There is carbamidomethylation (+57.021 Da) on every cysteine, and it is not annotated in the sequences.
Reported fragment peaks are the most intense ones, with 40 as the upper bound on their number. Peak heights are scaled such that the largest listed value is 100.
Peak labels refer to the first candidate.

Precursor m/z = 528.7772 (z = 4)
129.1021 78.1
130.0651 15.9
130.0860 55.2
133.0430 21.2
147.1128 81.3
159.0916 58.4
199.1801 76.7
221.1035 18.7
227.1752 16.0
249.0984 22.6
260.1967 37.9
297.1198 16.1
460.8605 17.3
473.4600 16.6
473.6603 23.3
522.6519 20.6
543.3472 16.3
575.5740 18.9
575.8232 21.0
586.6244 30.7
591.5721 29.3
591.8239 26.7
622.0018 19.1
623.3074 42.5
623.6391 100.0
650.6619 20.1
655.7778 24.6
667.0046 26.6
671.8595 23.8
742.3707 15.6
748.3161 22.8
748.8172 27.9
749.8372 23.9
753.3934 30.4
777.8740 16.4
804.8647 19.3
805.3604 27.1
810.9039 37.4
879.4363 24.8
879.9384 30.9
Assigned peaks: y1 +K = 147.1128 | y2 +L = 260.1967 | y11++ = 671.8595 | y12++ +Y = 753.3934 | y13++ +D = 810.9039 | y14++ +H = 879.4363 | y14+++ = 586.6244 | y16+++ +IQ = 667.0046 | b2 +LI = 227.1752 | y1-H2O = 129.1021 | y1-NH3 = 130.0860 | a2 = 199.1801 | imm(W) = 159.0916 | y14++ 13C = 879.9384
Suggested sequence: LIQHDYSQRPDAEWLLK - 99%
PTMs: none | Formula: C96H146N26O28 | Precursor error: -0.1 ppm | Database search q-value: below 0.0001 | Neutral mass: 2111.080 Da | Order taken from the database: S7-L15

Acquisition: The digesting enzyme was trypsin. The instrument was Orbitrap Exploris 480, and the fragmentation method was HCD.